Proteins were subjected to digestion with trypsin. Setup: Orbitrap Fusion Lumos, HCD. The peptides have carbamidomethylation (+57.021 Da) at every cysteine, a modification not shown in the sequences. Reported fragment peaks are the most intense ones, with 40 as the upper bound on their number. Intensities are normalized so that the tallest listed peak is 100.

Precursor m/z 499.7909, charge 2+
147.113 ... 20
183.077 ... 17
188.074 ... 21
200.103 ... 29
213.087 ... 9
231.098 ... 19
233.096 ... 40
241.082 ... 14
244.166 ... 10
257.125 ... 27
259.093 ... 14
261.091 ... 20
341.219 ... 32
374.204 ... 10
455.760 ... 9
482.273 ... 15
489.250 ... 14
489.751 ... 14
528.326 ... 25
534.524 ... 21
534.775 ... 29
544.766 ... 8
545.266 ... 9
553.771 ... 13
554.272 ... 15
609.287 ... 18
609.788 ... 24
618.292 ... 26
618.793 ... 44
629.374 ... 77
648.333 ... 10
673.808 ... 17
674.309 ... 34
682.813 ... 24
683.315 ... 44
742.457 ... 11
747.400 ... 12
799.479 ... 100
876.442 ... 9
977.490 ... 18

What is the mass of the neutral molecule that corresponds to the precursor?
Subtract 1.00728 from the m/z and multiply the result by 2: 997.567 Da.

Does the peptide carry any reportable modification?
The answer is no.

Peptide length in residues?
10 residues.

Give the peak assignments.
147.113 [y1]; 183.077 [b2-NH3]; 200.103 [b2]; 244.166 [y2]; 257.125 [b3]; 455.760 [y9-NH3 2+]; 528.326 [y5]; 629.374 [y6]; 742.457 [y7]; 799.479 [y8]

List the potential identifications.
{"AQGITGARPK": 0.99}

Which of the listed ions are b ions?
b2 and b3.